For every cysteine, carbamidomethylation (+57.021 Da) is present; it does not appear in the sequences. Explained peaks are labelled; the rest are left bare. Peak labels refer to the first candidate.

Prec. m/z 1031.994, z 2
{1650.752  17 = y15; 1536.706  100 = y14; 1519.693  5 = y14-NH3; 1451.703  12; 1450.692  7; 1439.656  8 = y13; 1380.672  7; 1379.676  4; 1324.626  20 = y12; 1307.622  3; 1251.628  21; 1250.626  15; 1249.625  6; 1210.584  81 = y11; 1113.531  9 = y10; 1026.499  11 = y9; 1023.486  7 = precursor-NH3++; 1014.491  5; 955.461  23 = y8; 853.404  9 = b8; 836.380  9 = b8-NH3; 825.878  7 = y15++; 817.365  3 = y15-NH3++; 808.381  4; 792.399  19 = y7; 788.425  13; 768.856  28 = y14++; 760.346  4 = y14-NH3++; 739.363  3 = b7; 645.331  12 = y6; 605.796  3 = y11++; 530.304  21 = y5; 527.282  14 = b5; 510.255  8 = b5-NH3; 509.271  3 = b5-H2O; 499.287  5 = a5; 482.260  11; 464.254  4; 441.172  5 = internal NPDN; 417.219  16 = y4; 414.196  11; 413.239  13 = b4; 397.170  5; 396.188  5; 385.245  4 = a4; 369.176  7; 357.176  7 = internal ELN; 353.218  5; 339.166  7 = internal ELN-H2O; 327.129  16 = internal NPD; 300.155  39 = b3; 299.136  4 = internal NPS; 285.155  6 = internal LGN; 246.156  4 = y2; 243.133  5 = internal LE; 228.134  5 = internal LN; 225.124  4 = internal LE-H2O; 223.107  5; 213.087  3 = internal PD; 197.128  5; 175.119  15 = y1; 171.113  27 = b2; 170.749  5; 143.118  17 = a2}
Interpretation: GLELNPDNPSAYFDLGNAR (confidence 99%)
Formula: C90H135N25O31 | Calculated monoisotopic mass: 2061.9756 Da | Cleavages seen: 16 of 18 | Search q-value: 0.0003

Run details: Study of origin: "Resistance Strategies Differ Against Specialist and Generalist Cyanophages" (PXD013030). Conditions of this sample: organism: Synechococcus; treatment: cyanophage infection. The sample was digested using trypsin. Recorded with HCD fragmentation (instrument: Q Exactive).